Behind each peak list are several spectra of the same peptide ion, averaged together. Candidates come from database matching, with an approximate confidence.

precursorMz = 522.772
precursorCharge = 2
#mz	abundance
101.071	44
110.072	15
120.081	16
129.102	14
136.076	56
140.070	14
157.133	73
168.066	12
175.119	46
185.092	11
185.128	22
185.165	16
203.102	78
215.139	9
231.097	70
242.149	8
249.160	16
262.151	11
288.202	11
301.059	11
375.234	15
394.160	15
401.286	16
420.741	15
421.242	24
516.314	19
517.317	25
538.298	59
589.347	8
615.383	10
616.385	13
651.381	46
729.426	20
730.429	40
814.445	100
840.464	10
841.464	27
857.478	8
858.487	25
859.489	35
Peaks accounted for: 175.119 (y1+), 262.151 (y2+), 375.234 (y3+), 538.298 (y4+), 651.381 (y5+), 814.445 (y6+), 231.097 (b2+), 394.160 (b3+), 203.102 (a2+), 136.076 (imm(Y))
Call: TEYLYLSR
Confidence in the match: 0.99
Modifications: none
Share of listed intensity explained: 46%
Bonds covered: 6 of 7
Residues the ladder does not order: T1-E2

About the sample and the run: The specimen is from Escherichia coli. Which fragmentation method? HCD.